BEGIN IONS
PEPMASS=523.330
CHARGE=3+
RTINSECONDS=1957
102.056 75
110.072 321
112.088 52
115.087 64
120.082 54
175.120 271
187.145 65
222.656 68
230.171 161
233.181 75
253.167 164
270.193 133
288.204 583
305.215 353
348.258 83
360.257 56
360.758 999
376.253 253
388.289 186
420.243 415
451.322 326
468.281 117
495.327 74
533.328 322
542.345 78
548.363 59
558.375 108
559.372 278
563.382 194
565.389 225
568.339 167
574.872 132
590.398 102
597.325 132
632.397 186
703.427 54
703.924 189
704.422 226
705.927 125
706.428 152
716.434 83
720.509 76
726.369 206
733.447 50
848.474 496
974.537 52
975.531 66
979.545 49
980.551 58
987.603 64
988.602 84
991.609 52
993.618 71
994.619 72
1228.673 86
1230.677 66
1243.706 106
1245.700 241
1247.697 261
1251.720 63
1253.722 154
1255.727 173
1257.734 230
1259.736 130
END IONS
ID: (+304.21)-DLVTDLRK(+304.21)
Probability: 99%
Also possible: none close
Molecular formula: C57[13C]14H124N14[15N]4O20; Protein match: D-glucuronyl C5-epimerase (Glce, Q9EPS3); Protein positions: 354-361; Measured neutral mass: 1566.968 Da
Peak identities:
112.088	imm. R-NH3
305.215	cleaved tag
360.758	y3++
420.243	b1
451.322	y1
533.328	b2
574.872	y7++
590.398	y2-NH3
632.397	b3
720.509	y3
733.447	b4
848.474	b5

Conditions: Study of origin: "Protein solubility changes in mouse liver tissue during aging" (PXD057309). This one is from Mus musculus. Sample conditions: run type: fraction series; material: liver; fraction: 48. The proteins were cleaved with trypsin. The spectra come from Orbitrap Exploris 480, and fragmentation was by HCD.